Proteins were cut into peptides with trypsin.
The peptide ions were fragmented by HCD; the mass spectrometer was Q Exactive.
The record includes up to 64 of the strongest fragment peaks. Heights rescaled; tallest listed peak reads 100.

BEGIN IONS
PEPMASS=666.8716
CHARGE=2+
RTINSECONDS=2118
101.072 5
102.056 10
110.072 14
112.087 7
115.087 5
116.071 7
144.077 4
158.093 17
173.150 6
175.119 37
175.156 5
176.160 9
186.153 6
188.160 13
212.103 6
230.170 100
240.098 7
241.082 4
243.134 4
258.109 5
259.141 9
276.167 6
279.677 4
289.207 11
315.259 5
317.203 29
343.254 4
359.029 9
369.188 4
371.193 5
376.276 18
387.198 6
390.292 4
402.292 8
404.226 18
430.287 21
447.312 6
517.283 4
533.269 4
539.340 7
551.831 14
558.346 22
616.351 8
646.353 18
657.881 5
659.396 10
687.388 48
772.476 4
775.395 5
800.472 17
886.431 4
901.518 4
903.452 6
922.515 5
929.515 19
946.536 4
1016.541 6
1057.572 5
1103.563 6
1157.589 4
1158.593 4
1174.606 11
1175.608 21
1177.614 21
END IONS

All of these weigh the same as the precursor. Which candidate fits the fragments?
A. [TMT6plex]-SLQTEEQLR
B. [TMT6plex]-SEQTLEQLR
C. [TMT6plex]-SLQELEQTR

Answer: C

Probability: 99%
Peak labels:
  101.072 Q immonium
  102.056 E immonium
  112.087 R-NH3 immonium
  158.093 y1-NH3
  175.119 y1
  230.170 whole tag
  240.098 internal-QE-H2O
  243.134 internal-EL
  258.109 internal-QE
  259.141 y2-NH3
  276.167 y2
  289.207 a1
  317.203 b1
  371.193 internal-LQE
  387.198 y3-NH3
  402.292 a2
  404.226 y3
  430.287 b2
  533.269 y4
  558.346 b3
  646.353 y5
  659.396 a4
  687.388 b4
  772.476 a5
  775.395 y6
  800.472 b5
  886.431 y7-NH3
  901.518 a6
  903.452 y7
  929.515 b6
  1016.541 y8
  1057.572 b7